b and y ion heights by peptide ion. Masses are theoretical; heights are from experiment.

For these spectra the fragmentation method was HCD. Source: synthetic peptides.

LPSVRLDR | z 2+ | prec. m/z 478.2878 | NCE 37
175.119(92.04) = y1
211.144(9.19) = b2
280.169(6.63) = y4^2
290.146(3.50) = y2
298.176(6.74) = b3
329.703(4.99) = y5^2
373.219(6.84) = y6^2
397.245(4.14) = b4
403.230(12.67) = y3
421.746(100.00) = y7^2
553.346(8.27) = b5
559.331(1.08) = y4
658.399(1.29) = y5
666.430(1.52) = b6
745.432(3.25) = y6
781.457(42.53) = b7
842.484(5.39) = y7

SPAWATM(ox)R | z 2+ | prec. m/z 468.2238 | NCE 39
175.119(50.63) = y1
185.092(100.00) = b2
256.129(50.05) = b3
322.154(11.66) = y2
423.202(18.09) = y3
424.708(9.36) = y7^2
494.239(46.39) = y4
680.318(39.99) = y5
751.356(28.44) = y6

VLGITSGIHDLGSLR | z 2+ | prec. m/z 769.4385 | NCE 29
175.119(8.10) = y1
213.160(25.02) = b2
270.181(65.67) = b3
288.203(2.43) = y2
375.235(2.53) = y3
383.265(8.75) = b4
399.217(4.20) = y7^2
432.257(16.72) = y4
484.313(3.85) = b5
497.272(1.65) = b10^2
527.786(12.66) = y10^2
545.341(29.83) = y5
571.345(1.72) = b6
578.309(47.56) = y11^2
625.841(2.03) = b13^2
628.366(8.12) = b7
634.852(17.74) = y12^2
660.367(22.08) = y6
663.362(88.33) = y13^2
719.904(40.87) = y14^2
741.451(4.69) = b8
797.426(56.10) = y7
878.509(5.58) = b9
910.510(14.15) = y8
967.532(35.69) = y9
993.536(9.55) = b10
1054.564(50.93) = y10
1106.620(5.51) = b11
1155.612(100.00) = y11
1250.674(1.42) = b13
1268.696(3.31) = y12
1325.717(34.99) = y13
1363.758(1.17) = b14
1438.801(1.50) = y14

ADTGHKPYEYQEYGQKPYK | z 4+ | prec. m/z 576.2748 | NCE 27
147.113(15.31) = y1
187.071(41.46) = b2
268.166(1.77) = y4^2
288.119(9.32) = b3
310.176(4.39) = y2
332.195(2.07) = y5^2
345.140(2.53) = b4
354.177(3.05) = b7^2
360.706(8.17) = y6^2
407.229(25.20) = y3
430.863(2.46) = b11^3
435.215(2.80) = y10^3
435.709(3.41) = b8^2
442.237(63.13) = y7^2
473.877(3.07) = b12^3
482.199(6.71) = b5
500.230(9.12) = b9^2
506.759(6.71) = y8^2
528.232(2.21) = b13^3
535.324(9.75) = y4
547.239(1.91) = b14^3
564.935(21.15) = y13^3
570.788(11.76) = y9^2
581.762(7.58) = b10^2
607.633(8.22) = y14^3
610.294(11.14) = b6
645.791(20.87) = b11^2
652.320(27.29) = y10^2
653.320(33.62) = y15^3
663.382(5.59) = y5
664.974(3.94) = b17^3
672.327(47.12) = y16^3
706.009(100.00) = y17^3
707.347(3.75) = b7
710.312(68.07) = b12^2
716.841(13.32) = y11^2
719.329(12.93) = b18^3
720.404(45.07) = y6
744.352(45.78) = y18^3
791.844(4.72) = b13^2
798.372(6.13) = y12^2
820.355(5.32) = b14^2
846.899(28.49) = y13^2
870.410(2.42) = b8
883.467(18.16) = y7
910.946(7.14) = y14^2
948.432(2.41) = b16^2
999.453(2.72) = b9
1012.510(11.30) = y8
1140.568(2.62) = y9

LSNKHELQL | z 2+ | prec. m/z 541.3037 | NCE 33
132.102(20.59) = y1
201.123(36.25) = b2
260.160(34.11) = y2
290.664(3.92) = b5^2
315.166(3.76) = b3
355.185(36.82) = b6^2
373.245(3.90) = y3
411.727(41.33) = b7^2
441.246(11.85) = y7^2
443.261(9.99) = b4
475.756(47.27) = b8^2
484.762(74.61) = y8^2
580.320(10.09) = b5
639.346(25.22) = y5
709.363(100.00) = b6
767.441(12.33) = y6
822.447(69.43) = b7
881.484(24.89) = y7
950.505(16.05) = b8
968.516(37.35) = y8

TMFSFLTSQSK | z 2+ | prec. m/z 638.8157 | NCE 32
147.113(5.51) = y1
233.095(68.85) = b2
234.145(12.36) = y2
362.203(11.63) = y3
380.164(7.72) = b3
449.235(34.77) = y4
449.237(34.77) = y8^2
467.196(4.28) = b4
550.283(53.86) = y5
663.367(45.02) = y6
810.436(44.21) = y7
897.468(69.78) = y8
1044.536(100.00) = y9
1175.577(1.25) = y10

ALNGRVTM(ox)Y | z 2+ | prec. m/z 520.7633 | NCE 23
182.081(35.40) = y1
185.128(39.53) = b2
299.171(6.25) = b3
329.117(14.84) = y2
428.703(12.56) = y7^2
430.164(6.14) = y3
430.226(30.88) = b8^2
485.245(9.30) = y8^2
611.362(10.44) = b6
712.410(17.38) = b7
742.355(22.80) = y6
856.398(100.00) = y7
859.445(28.39) = b8

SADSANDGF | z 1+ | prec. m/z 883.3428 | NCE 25
159.076(8.59) = b2
223.108(5.78) = y2
274.103(25.51) = b3
338.135(8.48) = y3
361.135(25.85) = b4
432.173(42.97) = b5
452.178(71.88) = y4
523.215(30.40) = y5
546.215(44.87) = b6
610.247(21.02) = y6
661.242(100.00) = b7
718.264(33.57) = b8
725.274(20.42) = y7

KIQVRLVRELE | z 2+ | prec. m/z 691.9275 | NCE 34
148.060(85.80) = y1
242.186(18.70) = b2
261.145(18.00) = y2
370.245(10.69) = b3
469.313(14.42) = b4
497.338(52.42) = b8^2
507.309(15.96) = y8^2
546.288(10.73) = y4
561.859(100.00) = b9^2
571.338(27.09) = y9^2
618.401(39.48) = b10^2
625.414(14.92) = b5
645.357(21.70) = y5
758.441(35.71) = y6
837.567(8.76) = b7